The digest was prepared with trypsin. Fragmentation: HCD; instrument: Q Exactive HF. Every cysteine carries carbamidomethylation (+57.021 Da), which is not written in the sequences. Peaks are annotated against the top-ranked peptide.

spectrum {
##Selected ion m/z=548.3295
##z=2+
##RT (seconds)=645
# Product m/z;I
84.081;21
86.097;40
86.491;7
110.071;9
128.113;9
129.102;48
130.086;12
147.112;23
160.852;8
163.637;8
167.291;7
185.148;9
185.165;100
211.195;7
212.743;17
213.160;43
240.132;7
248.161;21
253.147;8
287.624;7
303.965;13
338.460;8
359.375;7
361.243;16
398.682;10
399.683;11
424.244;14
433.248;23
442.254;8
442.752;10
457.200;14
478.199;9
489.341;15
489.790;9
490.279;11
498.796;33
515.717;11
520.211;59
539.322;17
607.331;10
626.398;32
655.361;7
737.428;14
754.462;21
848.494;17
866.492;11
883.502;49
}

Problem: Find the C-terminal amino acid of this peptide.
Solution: K, that is, lysine.

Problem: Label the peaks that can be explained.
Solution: y1 +K = 147.112 | y2 +T = 248.161 | y3 +L = 361.243 | y4 +K = 489.341 | y5 +H = 626.398 | y6 +Q = 754.462 | y7 +E = 883.502 | y7++ = 442.254 | y8++ +L = 498.796 | b2 +VL = 213.160 | b7 = 848.494 | y1-H2O = 129.102 | y1-NH3 = 130.086 | y6-NH3 = 737.428 | y7-H2O++ = 433.248 | y8-H2O++ = 489.790 | y8-NH3++ = 490.279 | a2 = 185.165 | p-H2O++ = 539.322 | imm K-NH3 = 84.081 | imm L/I = 86.097 | imm H = 110.071

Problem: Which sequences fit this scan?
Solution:
* VLEQHKLTK 99%